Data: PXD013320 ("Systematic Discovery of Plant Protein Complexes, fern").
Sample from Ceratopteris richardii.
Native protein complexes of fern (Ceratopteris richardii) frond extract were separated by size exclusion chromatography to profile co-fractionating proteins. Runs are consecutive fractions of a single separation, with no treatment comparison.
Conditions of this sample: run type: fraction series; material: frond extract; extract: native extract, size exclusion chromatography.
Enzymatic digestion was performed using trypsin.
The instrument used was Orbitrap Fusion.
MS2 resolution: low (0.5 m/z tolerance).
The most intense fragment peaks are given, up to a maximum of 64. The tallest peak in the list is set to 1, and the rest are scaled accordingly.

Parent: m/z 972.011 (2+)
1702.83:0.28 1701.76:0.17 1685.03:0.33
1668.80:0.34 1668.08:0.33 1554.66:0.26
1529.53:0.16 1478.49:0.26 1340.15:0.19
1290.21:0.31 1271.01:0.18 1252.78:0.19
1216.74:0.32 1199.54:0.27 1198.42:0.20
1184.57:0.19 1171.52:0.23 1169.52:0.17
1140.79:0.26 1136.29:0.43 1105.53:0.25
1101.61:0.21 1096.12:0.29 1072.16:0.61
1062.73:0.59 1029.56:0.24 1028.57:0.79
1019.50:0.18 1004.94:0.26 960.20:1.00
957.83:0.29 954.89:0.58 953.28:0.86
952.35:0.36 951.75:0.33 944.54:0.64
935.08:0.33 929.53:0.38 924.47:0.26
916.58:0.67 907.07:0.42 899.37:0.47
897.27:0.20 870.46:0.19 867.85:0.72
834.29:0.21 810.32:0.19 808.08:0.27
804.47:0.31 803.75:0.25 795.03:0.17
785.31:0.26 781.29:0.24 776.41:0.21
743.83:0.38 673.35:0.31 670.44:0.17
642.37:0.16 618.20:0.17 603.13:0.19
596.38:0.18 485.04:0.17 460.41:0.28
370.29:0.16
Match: IQENMEGLELLNVAIEK
P(correct): 0.99
Formula: C84H143N21O29S | Calculated mass: 1942.0081 Da | Share of listed intensity explained: 17% | Backbone bonds with an ion: 8 of 16 | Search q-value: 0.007 | Protein match: phosphopyruvate hydratase (KP509_31G055000, A0A8T2QYW8) | Taxon: Ceratopteris richardii | Measured neutral mass: 1942.007 Da | Residues the ladder does not order: I1-Q2, E3-N4, M5-L8, N12-V13, E16-K17
Peaks accounted for:
- y4, 460.41
- b4, 485.04
- y6, 673.35
- b7-NH3, 785.31
- b8-H2O, 897.27
- y8, 899.37
- y9, 1028.57
- y9 isotope, 1029.56
- b14, 1554.66
- b15, 1668.08
- y15, 1701.76